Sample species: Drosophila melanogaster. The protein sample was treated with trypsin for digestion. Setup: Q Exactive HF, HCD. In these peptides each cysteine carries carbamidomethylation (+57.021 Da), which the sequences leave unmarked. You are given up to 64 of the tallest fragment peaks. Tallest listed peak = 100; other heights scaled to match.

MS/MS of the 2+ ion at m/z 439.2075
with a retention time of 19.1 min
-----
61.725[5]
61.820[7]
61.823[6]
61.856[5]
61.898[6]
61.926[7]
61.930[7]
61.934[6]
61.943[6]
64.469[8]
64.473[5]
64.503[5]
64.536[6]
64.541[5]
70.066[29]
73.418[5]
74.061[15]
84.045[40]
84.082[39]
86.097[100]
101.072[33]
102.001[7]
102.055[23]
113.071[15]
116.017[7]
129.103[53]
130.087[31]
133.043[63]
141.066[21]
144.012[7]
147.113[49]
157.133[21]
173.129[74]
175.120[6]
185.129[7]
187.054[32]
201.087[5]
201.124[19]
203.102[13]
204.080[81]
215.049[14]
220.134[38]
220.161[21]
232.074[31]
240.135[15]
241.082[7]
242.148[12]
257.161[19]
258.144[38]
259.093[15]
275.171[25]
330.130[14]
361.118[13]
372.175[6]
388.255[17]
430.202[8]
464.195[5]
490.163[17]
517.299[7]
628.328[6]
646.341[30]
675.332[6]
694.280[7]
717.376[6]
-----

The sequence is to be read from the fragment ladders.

Precursor neutral mass is 876.400 Da (m/z 439.2075, charge state 2+).

The y series is read from the C-terminus and starts from water plus a proton (19.018):
y1 147.113: +128.095 = K
y2 275.171: +128.058 = Q
y3 388.255: +113.084 = L/I
y4 517.299: +129.044 = E
y5 646.341: +129.042 = E
y6 717.376: +71.035 = A
Intact peptide (MH+) less the final y ion: 160.03 = C(+57.02)

b series from the N-terminal end, starting value H+ (1.007):
b2 232.074: +231.067 = a gap consistent with A + C(+57.02)
b3 361.118: +129.044 = E
b4 490.163: +129.045 = E
From the final b ion to the whole peptide (MH+ minus water): 369.23 = an unassigned stretch

The peptide matched here is CAEEIQK; its mass is calculated as 876.401 Da. Note that the steps do not separate L from I.

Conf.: 0.99
Peak identities:
m/z 147.11: y1+
m/z 275.17: y2+
m/z 388.26: y3+
m/z 517.30: y4+
m/z 646.34: y5+
m/z 717.38: y6+
m/z 232.07: b2+
m/z 361.12: b3+
m/z 490.16: b4+
m/z 129.10: y1-H2O+
m/z 130.09: y1-NH3+
m/z 257.16: y2-H2O+
m/z 258.14: y2-NH3+
m/z 628.33: y5-H2O+
m/z 133.04: a1+
m/z 204.08: a2+
m/z 430.20: p-H2O++
m/z 201.09: internal-AE
m/z 241.08: internal-EE-H2O
m/z 242.15: internal-IQ
m/z 259.09: internal-EE
m/z 330.13: internal-AEE
m/z 372.18: internal-EEI
m/z 84.05: imm. E-H2O
m/z 84.08: imm. K-NH3
m/z 86.10: imm. L/I
m/z 101.07: imm. Q
m/z 102.06: imm. E